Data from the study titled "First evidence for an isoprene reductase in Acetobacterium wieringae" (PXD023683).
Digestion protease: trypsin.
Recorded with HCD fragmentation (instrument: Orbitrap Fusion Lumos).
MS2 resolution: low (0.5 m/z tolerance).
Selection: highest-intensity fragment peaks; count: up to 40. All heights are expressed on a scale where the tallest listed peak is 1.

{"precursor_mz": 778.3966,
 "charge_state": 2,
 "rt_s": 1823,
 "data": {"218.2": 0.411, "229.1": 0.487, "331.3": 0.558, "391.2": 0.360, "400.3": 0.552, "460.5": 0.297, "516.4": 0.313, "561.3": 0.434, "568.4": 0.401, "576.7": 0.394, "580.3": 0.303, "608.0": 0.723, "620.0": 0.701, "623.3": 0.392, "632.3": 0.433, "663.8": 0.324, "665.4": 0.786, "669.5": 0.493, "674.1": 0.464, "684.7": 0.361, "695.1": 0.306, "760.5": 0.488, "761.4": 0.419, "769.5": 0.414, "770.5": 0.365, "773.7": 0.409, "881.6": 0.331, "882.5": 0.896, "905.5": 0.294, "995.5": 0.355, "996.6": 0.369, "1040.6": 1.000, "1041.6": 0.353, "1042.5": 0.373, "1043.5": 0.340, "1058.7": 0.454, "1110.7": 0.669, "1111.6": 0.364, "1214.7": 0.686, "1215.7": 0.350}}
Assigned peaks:
331.3,y3
460.5,y4
561.3,b5
620.0,y11 2+
623.3,y5
769.5,prec-H2O 2+
882.5,y8
905.5,a9
995.5,y9
1110.7,y10
1111.6,y10 iso1
Leading candidate: STEKDISTAYEALK
Probability correct: 99%
Calculated monoisotopic mass: 1554.7777 Da
Error: +0.6 ppm
Explained intensity: 29%
Backbone bonds with an ion: 7 of 13
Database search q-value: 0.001
Residues the ladder does not order: S1-E3, S7-A9, A12-K14